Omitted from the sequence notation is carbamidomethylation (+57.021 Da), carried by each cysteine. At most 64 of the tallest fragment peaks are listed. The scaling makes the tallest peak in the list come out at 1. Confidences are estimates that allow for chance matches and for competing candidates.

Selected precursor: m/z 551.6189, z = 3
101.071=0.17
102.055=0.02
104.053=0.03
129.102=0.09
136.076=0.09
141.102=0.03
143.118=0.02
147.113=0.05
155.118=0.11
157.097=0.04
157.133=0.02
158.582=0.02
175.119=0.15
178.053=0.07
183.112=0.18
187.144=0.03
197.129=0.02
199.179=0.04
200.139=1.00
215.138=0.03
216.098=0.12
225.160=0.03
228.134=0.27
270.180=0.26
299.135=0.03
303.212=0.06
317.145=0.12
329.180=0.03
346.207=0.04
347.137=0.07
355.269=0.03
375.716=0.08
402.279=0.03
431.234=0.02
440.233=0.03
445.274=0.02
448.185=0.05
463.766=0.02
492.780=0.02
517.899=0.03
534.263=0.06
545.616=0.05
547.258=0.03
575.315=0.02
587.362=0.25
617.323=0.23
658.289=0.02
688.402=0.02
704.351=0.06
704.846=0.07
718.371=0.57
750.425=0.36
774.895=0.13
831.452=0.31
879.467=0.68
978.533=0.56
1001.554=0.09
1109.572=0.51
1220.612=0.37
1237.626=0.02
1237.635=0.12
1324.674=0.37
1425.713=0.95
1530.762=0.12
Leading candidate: NLTSQMVEYGQVKR
Confidence in the match: 0.99
Modified residues: none | Calculated monoisotopic mass: 1651.8352 Da | Mass error: -0.2 ppm | Explained intensity: 71% | Source protein: Periplasmic serine endoprotease DegP (degP, P0C0V1) | Precursor neutral mass: 1651.835 Da | Residues the ladder does not order: N1-L2, G10-Q11
Assigned peaks: 175.119 y1+, 303.212 y2+, 402.279 y3+, 587.362 y5+, 750.425 y6+, 375.716 y6++, 879.467 y7+, 440.233 y7++, 978.533 y8+, 1109.572 y9+, 1237.635 y10+, 1324.674 y11+, 1425.713 y12+, 228.134 b2+, 329.180 b3+, 431.234 y7-H2O++, 1220.612 y10-NH3+, 704.351 y12-H2O++, 704.846 y12-NH3++, 658.289 b6-NH3+, 200.139 a2+, 545.616 parent-H2O+++, 187.144 int. LT-CO, 197.129 int. LT-H2O, 215.138 int. LT, 216.098 int. SQ, 299.135 int. TSQ-H2O, 317.145 int. TSQ, 347.137 int. SQM, 448.185 int. TSQM, 101.071 immonium Q, 102.055 immonium E, 104.053 immonium M, 136.076 immonium Y

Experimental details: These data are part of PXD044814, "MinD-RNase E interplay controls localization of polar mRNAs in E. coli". Source species: Escherichia coli. Sample details: strain: chi1488 (minicell-producing); material: minicells (cell poles); extract: anti-GFP pull-down of MS2-GFP-bound RNA, on-bead tryptic digest. Digest: trypsin. Which instrument? Q Exactive Plus. Multiply charged fragments may be listed at their singly charged m/z, since the data were charge-deconvoluted.